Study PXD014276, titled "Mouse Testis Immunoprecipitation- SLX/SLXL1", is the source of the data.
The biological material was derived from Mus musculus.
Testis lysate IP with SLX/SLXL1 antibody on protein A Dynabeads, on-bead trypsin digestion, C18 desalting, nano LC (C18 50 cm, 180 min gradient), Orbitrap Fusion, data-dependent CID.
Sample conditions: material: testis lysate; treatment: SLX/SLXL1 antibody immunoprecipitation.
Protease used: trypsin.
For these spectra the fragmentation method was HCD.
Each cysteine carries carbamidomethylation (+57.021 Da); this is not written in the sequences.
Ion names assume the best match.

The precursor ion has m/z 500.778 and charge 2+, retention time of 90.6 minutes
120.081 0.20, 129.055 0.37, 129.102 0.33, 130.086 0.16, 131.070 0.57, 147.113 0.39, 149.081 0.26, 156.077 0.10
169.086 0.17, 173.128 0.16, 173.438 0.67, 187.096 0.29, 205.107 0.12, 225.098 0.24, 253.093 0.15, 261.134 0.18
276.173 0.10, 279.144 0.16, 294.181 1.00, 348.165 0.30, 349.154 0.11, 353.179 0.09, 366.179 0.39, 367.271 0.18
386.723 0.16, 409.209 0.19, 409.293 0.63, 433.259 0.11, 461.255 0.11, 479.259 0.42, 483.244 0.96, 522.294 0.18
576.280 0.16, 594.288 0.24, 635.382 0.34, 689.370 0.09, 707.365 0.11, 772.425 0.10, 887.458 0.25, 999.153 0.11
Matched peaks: {"y2": 294.181, "b4": 479.259, "y1": 147.113, "b3": 366.179, "y5": 635.382, "y1-H2O": 129.102, "b3-H2O": 348.165, "y7": 887.458, "internal-N[Deamidated]H-CO": 225.098, "imm(F)": 120.081, "y3": 409.209, "y4": 522.294, "y1-NH3": 130.086, "y6 2+": 386.723, "internal-N[Deamidated]H": 253.093, "b3-NH3": 349.154, "b4-H2O": 461.255, "b6": 707.365, "y6": 772.425, "y2-H2O": 276.173, "b6-H2O": 689.370}
Suggested sequence: LN[Deamidated]HLLDFK
Est. probability: 0.99
Other candidates: none close
Calculated mass: 999.5389 Da
Matched intensity: 49%
Backbone bonds with an ion: 7 of 7
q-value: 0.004
Protein: X-linked retinitis pigmentosa GTPase regulator-interacting protein 1 (Rpgrip1, Q9EPQ2)
Protein positions: 525-532
Order not shown by the fragments: none